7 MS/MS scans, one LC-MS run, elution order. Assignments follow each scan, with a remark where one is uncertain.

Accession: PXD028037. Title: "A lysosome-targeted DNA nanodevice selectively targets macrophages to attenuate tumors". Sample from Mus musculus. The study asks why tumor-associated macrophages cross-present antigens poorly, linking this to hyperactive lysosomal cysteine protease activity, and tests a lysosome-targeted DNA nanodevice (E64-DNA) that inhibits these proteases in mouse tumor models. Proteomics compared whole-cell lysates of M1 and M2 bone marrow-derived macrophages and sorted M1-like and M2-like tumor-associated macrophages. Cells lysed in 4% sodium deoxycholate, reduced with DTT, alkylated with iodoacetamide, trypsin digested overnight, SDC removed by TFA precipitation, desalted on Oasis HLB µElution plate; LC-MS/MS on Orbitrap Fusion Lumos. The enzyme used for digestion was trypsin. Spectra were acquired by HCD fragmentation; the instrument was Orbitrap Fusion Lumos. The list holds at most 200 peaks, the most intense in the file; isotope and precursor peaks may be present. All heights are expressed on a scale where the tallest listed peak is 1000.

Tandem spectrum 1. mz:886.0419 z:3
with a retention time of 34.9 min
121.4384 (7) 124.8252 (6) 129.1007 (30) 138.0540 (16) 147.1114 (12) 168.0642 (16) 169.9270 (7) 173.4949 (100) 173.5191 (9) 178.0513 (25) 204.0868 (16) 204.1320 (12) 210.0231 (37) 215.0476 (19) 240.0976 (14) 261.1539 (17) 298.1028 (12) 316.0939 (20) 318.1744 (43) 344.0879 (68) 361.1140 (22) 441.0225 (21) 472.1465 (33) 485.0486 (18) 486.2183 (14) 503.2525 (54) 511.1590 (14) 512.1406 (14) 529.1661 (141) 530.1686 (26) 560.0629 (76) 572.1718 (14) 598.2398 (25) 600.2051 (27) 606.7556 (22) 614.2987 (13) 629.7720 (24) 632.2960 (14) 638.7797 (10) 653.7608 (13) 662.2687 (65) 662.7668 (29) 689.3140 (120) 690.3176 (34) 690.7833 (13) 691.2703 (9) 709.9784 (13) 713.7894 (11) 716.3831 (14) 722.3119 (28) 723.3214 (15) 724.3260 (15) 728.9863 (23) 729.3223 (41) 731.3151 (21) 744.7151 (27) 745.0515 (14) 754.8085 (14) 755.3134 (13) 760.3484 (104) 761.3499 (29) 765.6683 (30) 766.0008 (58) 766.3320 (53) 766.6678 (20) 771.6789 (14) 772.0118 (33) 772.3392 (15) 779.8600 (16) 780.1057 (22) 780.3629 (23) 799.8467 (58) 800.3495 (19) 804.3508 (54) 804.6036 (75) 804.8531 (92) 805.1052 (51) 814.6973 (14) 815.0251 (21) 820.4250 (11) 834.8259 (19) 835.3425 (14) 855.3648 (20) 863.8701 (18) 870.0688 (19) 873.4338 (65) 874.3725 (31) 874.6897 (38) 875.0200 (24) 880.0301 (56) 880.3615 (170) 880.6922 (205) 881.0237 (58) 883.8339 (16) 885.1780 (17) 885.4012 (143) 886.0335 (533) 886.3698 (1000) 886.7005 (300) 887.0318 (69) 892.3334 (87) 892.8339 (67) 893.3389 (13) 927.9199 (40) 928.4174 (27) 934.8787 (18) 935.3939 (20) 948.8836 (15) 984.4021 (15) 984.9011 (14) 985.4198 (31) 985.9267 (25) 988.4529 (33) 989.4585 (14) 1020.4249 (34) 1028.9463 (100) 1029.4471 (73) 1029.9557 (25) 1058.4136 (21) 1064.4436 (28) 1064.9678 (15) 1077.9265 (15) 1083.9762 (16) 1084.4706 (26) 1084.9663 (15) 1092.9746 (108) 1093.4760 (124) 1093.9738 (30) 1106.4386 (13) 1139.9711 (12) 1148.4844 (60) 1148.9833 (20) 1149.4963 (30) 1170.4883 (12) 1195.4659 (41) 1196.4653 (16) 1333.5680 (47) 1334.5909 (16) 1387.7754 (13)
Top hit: C[Carbamidomethyl]AEQ[Ammonia-loss]GASDKQHQGQC[Carbamidomethyl]DLAGEGQGGGK
Assignment confidence: likely, 70%
Matched peaks: 129.1007 is y1-H2O; 147.1114 is y1; 204.1320 is y2; 240.0976 is Q[Ammonia-loss]GA internal; 261.1539 is y3; 298.1028 is EQ[Ammonia-loss]G internal; 318.1744 is y4; 361.1140 is b3; 472.1465 is b4; 486.2183 is y11-NH3²⁺; 503.2525 is y6; 511.1590 is b5-H2O; 512.1406 is b5-NH3; 529.1661 is b5; 530.1686 is b5 M+1; 598.2398 is b11²⁺; 600.2051 is b6; 629.7720 is y13-H2O²⁺; 632.2960 is y7; 638.7797 is y13²⁺; 653.7608 is b12-NH3²⁺; 662.2687 is b12²⁺; 662.7668 is b12²⁺ M+1; 689.3140 is y8; 690.3176 is y8 M+1; 690.7833 is b13²⁺; 722.3119 is y15-H2O²⁺; 731.3151 is y15²⁺; 754.8085 is b14²⁺; 755.3134 is b14²⁺ M+1; 760.3484 is y9; 761.3499 is y9 M+1; 766.0008 is y23³⁺; 766.3320 is y23³⁺ M+1; 766.6678 is y23³⁺ M+2; 799.8467 is y16²⁺; 800.3495 is y16²⁺ M+1; 834.8259 is b15²⁺; 855.3648 is y17-NH3²⁺; 863.8701 is y17²⁺; 873.4338 is y10; 880.0301 is precursor-H2O³⁺; 880.3615 is precursor-NH3³⁺; 880.6922 is precursor-NH3³⁺ M+1; 881.0237 is precursor-NH3³⁺ M+2; 883.8339 is b16-NH3²⁺; 886.0335 is precursor³⁺; 886.3698 is precursor³⁺ M+1; 886.7005 is precursor³⁺ M+2; 887.0318 is precursor³⁺ M+3; 892.3334 is b16²⁺; 892.8339 is b16²⁺ M+1; 893.3389 is b16²⁺ M+2; 927.9199 is y18²⁺; 928.4174 is y18²⁺ M+1; 948.8836 is b17²⁺; 984.4021 is b18²⁺; 984.9011 is b18²⁺ M+1; 985.4198 is y19²⁺; 985.9267 is y19²⁺ M+1; 988.4529 is y11; 989.4585 is y11 M+1; 1020.4249 is y20-NH3²⁺; 1028.9463 is y20²⁺; 1029.4471 is y20²⁺ M+1; 1029.9557 is y20²⁺ M+2; 1058.4136 is b10; 1083.9762 is y22-H2O²⁺; 1084.4706 is y22-NH3²⁺; 1084.9663 is y22-NH3²⁺ M+1; 1092.9746 is y22²⁺; 1093.4760 is y22²⁺ M+1; 1093.9738 is y22²⁺ M+2; 1139.9711 is y23-NH3²⁺; 1148.4844 is y12; 1149.4963 is y12 M+1; 1195.4659 is b11; 1196.4653 is b11 M+1; 1333.5680 is y14

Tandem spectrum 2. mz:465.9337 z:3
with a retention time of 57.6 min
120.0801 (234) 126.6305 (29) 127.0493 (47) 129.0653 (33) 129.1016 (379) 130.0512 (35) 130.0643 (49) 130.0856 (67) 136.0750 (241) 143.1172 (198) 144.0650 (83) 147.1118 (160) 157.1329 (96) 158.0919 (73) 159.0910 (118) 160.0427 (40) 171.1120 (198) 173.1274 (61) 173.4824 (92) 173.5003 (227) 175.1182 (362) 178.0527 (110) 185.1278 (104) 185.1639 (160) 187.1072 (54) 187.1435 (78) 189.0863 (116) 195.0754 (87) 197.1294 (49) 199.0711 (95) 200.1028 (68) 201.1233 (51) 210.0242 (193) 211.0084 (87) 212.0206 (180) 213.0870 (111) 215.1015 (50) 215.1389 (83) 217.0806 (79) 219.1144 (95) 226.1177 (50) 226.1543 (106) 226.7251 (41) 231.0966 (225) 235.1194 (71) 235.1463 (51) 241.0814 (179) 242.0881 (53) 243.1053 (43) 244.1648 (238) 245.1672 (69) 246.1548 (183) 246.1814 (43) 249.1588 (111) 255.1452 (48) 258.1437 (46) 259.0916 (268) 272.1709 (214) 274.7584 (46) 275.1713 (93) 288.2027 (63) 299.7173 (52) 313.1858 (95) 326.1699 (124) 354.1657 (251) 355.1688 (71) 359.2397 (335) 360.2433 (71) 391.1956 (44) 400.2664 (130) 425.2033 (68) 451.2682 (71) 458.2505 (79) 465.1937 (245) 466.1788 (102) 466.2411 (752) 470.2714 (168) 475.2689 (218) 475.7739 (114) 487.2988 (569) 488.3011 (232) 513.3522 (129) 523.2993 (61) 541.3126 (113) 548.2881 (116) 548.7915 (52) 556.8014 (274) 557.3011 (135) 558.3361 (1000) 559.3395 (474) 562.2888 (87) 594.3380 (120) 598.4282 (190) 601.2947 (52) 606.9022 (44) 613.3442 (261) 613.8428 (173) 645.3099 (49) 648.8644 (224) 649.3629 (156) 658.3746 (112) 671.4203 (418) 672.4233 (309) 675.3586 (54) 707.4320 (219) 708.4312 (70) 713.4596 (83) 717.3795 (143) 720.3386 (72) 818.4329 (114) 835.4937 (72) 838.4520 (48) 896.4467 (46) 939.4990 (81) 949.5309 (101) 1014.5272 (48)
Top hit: VALYNQGHIKPR
Assignment confidence: confident, 99%
Matched peaks: 136.0750 is Imm-Y; 143.1172 is a2; 158.0919 is y1-NH3; 171.1120 is b2; 175.1182 is y1; 255.1452 is y2-NH3; 272.1709 is y2; 391.1956 is LYN internal; 400.2664 is y3; 475.2689 is y8²⁺; 475.7739 is y8²⁺ M+1; 513.3522 is y4; 548.2881 is y9-NH3²⁺; 548.7915 is y9-NH3²⁺ M+1; 556.8014 is y9²⁺; 557.3011 is y9²⁺ M+1; 613.3442 is y10²⁺; 613.8428 is y10²⁺ M+1; 648.8644 is y11²⁺; 649.3629 is y11²⁺ M+1; 707.4320 is y6; 708.4312 is y6 M+1; 835.4937 is y7; 949.5309 is y8

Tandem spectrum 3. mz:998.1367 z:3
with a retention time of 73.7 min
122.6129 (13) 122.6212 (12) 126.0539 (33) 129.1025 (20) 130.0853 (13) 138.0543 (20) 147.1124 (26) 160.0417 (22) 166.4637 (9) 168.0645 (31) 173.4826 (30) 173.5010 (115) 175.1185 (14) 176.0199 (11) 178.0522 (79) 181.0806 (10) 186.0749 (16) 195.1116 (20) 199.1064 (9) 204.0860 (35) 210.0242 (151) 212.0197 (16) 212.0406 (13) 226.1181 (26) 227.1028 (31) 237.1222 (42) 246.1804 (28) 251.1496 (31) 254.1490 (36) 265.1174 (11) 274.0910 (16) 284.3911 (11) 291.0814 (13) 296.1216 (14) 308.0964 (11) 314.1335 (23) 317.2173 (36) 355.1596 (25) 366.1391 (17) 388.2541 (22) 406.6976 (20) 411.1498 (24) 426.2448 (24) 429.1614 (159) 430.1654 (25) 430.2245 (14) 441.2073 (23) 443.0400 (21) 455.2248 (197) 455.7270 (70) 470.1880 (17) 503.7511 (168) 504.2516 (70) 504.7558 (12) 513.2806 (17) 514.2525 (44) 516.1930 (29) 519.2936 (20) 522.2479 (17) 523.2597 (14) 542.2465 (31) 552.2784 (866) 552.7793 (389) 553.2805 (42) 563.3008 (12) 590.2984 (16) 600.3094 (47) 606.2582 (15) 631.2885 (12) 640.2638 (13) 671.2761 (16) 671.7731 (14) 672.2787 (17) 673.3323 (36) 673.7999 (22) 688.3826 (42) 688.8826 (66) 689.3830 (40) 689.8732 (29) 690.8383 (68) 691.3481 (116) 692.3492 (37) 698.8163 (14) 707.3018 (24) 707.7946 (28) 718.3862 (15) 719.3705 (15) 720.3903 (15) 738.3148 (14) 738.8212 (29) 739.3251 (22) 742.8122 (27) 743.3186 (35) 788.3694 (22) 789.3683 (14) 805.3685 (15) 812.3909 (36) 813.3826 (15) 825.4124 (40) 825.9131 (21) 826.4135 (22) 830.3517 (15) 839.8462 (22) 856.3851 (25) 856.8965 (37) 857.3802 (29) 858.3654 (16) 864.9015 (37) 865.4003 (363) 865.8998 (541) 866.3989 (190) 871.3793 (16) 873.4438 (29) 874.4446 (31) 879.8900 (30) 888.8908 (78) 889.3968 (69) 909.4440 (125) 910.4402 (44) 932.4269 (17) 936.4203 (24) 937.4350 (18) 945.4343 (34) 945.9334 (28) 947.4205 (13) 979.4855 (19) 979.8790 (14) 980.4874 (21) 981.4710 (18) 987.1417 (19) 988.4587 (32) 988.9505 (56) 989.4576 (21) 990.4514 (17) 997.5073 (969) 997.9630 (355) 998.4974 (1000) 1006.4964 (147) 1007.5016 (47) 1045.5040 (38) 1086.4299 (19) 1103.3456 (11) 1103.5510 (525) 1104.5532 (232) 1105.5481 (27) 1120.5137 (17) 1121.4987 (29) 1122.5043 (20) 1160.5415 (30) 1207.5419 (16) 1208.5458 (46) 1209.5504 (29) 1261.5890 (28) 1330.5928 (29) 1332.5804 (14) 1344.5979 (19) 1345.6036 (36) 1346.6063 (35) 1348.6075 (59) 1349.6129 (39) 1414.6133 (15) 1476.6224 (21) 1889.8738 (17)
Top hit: IHPQSQPQEDTSPESDIPPPPN[Deamidated]SSPPGR
Assignment confidence: confident, 98%
Matched peaks: 175.1185 is y1; 195.1116 is PP internal; 199.1064 is PE-CO internal; 226.1181 is PQ internal; 227.1028 is PE internal; 251.1496 is b2; 314.1335 is SPE internal; 355.1596 is PQE internal; 406.6976 is y8²⁺; 426.2448 is y4; 429.1614 is PESD internal; 430.1654 is PESD internal M+1; 441.2073 is PQSQ internal; 455.2248 is y9²⁺; 455.7270 is y9²⁺ M+1; 470.1880 is PQED internal; 503.7511 is y10²⁺; 504.2516 is y10²⁺ M+1; 504.7558 is y10²⁺ M+2; 513.2806 is y5; 514.2525 is b9-H2O²⁺; 523.2597 is b9²⁺; 542.2465 is PESDI internal; 552.2784 is y11²⁺; 552.7793 is y11²⁺ M+1; 553.2805 is y11²⁺ M+2; 563.3008 is b5; 600.3094 is y6; 631.2885 is b11²⁺; 673.3323 is b6-H2O; 691.3481 is b6; 692.3492 is b6 M+1; 812.3909 is y8; 879.8900 is b16-H2O²⁺; 888.8908 is b16²⁺; 889.3968 is b16²⁺ M+1; 909.4440 is y9; 910.4402 is y9 M+1; 936.4203 is b17-H2O²⁺; 945.4343 is b17²⁺; 945.9334 is b17²⁺ M+1; 1006.4964 is y10; 1007.5016 is y10 M+1; 1045.5040 is b9; 1103.5510 is y11; 1104.5532 is y11 M+1; 1105.5481 is y11 M+2; 1160.5415 is b10; 1261.5890 is b11; 1330.5928 is b12-H2O; 1348.6075 is b12; 1349.6129 is b12 M+1; 1889.8738 is b17

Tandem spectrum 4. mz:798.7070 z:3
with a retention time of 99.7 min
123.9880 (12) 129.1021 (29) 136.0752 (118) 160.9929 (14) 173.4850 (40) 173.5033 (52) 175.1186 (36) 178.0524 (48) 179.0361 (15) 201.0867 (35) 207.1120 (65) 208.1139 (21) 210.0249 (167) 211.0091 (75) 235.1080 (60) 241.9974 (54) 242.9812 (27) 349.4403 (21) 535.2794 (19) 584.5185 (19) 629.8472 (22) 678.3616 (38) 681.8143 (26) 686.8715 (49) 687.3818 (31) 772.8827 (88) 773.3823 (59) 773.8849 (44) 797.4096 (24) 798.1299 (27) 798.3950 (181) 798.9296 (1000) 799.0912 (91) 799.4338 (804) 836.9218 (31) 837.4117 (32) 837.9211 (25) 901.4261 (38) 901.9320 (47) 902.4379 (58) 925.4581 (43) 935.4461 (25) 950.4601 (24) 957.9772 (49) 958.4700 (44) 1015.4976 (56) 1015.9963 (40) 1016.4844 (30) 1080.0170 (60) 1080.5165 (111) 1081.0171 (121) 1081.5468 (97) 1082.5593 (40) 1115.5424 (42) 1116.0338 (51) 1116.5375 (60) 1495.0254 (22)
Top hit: YAEDLEQPERDVATNMDQIR isolated at M+1
Assignment confidence: probable, 90%
Matched peaks: 136.0752 is Imm-Y; 175.1186 is y1; 207.1120 is a2; 208.1139 is a2 M+1; 235.1080 is b2; 772.8827 is y13²⁺; 773.3823 is y13²⁺ M+1; 773.8849 is y13²⁺ M+2; 836.9218 is y14²⁺; 901.4261 is y15²⁺; 901.9320 is y15²⁺ M+1; 902.4379 is y15²⁺ M+2; 957.9772 is y16²⁺; 1015.4976 is y17²⁺; 1015.9963 is y17²⁺ M+1; 1080.0170 is y18²⁺; 1080.5165 is y18²⁺ M+1; 1081.0171 is y18²⁺ M+2; 1115.5424 is y19²⁺

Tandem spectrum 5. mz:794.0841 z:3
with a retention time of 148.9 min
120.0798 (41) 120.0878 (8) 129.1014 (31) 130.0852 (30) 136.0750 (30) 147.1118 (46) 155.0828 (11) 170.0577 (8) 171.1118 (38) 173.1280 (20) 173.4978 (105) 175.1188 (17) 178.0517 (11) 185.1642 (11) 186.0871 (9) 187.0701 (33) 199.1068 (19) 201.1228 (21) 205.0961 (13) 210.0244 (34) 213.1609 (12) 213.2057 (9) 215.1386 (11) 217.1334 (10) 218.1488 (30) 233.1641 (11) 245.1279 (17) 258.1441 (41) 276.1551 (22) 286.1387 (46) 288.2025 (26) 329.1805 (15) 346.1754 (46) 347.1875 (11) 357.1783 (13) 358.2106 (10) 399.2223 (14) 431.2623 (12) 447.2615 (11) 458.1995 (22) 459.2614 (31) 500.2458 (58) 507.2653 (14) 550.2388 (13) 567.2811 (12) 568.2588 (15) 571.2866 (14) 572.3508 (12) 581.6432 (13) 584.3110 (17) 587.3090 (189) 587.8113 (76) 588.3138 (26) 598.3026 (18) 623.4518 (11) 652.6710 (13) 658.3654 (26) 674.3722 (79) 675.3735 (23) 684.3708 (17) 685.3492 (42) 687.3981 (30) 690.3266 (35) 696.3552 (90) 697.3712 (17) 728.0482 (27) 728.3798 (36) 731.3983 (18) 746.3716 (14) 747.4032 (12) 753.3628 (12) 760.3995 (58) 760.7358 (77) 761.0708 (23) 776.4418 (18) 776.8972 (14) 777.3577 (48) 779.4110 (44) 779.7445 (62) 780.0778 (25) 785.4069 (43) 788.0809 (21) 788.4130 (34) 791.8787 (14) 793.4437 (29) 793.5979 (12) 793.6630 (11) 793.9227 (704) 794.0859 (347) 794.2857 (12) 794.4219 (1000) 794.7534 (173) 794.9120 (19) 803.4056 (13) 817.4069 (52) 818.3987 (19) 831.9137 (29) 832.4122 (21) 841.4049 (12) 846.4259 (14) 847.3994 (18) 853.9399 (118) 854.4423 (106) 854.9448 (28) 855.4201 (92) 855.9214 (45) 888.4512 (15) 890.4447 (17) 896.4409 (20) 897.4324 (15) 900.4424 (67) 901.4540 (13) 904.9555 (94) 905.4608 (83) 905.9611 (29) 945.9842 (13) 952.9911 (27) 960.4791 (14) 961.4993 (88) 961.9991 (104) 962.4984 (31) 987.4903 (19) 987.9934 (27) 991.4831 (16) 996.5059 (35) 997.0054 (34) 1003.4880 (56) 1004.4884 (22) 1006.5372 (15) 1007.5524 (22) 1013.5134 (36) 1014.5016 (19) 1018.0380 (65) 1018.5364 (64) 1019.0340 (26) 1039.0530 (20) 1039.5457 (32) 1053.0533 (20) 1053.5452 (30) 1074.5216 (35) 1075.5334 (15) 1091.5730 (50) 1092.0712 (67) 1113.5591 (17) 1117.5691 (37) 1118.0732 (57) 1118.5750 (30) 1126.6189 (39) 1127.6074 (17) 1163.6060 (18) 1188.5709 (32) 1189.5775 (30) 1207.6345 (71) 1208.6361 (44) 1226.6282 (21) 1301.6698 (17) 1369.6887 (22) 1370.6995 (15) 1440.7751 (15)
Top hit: TPFLLVGTQIDLRDDPSTIEK and a sodium ion in place of a proton (+21.982 Da), position not fixed by the fragments
Assignment confidence: probable, 90%
Matched peaks: 120.0798 is Imm-F; 129.1014 is y1-H2O; 130.0852 is y1-NH3; 147.1118 is y1; 171.1118 is a2; 185.1642 is LV-CO internal; 199.1068 is b2; 213.1609 is LV internal; 215.1386 is TI internal; 217.1334 is PF-CO internal; 245.1279 is PF internal; 258.1441 is y2-H2O; 276.1551 is y2; 286.1387 is PST internal; 329.1805 is y6-NH3²⁺; 346.1754 is b3; 358.2106 is PFL internal; 399.2223 is PSTI internal; 431.2623 is a4; 459.2614 is b4; 500.2458 is LRDD internal; 587.3090 is y10²⁺; 587.8113 is y10²⁺ M+1; 588.3138 is y10²⁺ M+2; 674.3722 is y6; 675.3735 is y6 M+1; 728.0482 is y19³⁺; 728.3798 is y19³⁺ M+1; 760.3995 is y20³⁺; 760.7358 is y20³⁺ M+1; 761.0708 is y20³⁺ M+2; 788.0809 is precursor-H2O³⁺; 788.4130 is precursor-H2O³⁺ M+1; 794.0859 is precursor³⁺; 818.3987 is y14-NH3²⁺; 853.9399 is b15²⁺; 854.4423 is b15²⁺ M+1; 854.9448 is b15²⁺ M+2; 855.4201 is y15²⁺; 855.9214 is y15²⁺ M+1; 896.4409 is y16-NH3²⁺; 904.9555 is y16²⁺; 905.4608 is y16²⁺ M+1; 905.9611 is y16²⁺ M+2; 945.9842 is b17²⁺; 952.9911 is y17-NH3²⁺; 961.4993 is y17²⁺; 961.9991 is y17²⁺ M+1; 962.4984 is y17²⁺ M+2; 987.9934 is b18-NH3²⁺; 996.5059 is b18²⁺; 997.0054 is b18²⁺ M+1; 1018.0380 is y18²⁺; 1018.5364 is y18²⁺ M+1; 1019.0340 is y18²⁺ M+2; 1053.0533 is b19²⁺; 1091.5730 is y19²⁺; 1092.0712 is y19²⁺ M+1; 1117.5691 is b20²⁺; 1118.0732 is b20²⁺ M+1; 1118.5750 is b20²⁺ M+2; 1207.6345 is b11; 1208.6361 is b11 M+1

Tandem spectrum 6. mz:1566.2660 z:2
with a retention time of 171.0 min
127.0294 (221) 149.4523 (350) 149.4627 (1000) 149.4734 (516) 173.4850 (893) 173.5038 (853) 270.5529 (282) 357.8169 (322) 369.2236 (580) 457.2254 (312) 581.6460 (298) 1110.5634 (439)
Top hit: LDLDVPDSGPPVFAPLSDISEDQPQEPPR isolated at M+1
Assignment confidence: possible, 60%
Matched peaks: 369.2236 is y3; 457.2254 is b4

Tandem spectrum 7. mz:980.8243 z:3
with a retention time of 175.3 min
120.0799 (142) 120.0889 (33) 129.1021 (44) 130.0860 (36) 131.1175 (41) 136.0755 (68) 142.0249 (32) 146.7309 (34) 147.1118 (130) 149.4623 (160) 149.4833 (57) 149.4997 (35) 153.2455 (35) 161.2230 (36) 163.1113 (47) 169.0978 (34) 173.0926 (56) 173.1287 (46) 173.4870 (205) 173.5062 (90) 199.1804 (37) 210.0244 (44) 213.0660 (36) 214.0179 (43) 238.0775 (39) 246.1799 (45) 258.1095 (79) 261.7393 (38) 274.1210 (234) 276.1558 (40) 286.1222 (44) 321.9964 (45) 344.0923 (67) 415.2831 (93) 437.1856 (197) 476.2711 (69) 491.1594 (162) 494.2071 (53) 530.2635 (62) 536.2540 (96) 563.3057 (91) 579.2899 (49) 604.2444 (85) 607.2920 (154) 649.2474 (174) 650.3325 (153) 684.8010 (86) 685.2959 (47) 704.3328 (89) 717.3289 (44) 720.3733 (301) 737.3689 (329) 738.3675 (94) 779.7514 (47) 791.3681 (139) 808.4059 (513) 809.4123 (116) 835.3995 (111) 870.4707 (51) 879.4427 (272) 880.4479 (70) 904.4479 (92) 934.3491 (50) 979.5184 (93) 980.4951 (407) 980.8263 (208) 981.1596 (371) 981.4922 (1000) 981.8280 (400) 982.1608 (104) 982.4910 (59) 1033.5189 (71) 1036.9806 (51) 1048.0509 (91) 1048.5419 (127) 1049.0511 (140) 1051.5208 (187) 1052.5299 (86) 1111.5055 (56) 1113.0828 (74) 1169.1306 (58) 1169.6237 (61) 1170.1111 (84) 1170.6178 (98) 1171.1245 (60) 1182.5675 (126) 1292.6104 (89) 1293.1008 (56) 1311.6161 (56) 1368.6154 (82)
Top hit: C[Pyro-carbamidomethyl]AEFILEHGVSEEGIFRLPGQDNLVK
Assignment confidence: possible, 40%
Matched peaks: 120.0799 is Imm-F; 129.1021 is y1-H2O; 130.0860 is y1-NH3; 147.1118 is y1; 246.1799 is y2; 344.0923 is b3; 491.1594 is b4; 604.2444 is b5; 717.3289 is b6; 870.4707 is y8; 980.8263 is precursor³⁺; 981.1596 is precursor³⁺ M+1; 981.4922 is precursor³⁺ M+2; 981.8280 is precursor³⁺ M+3; 1048.0509 is y19²⁺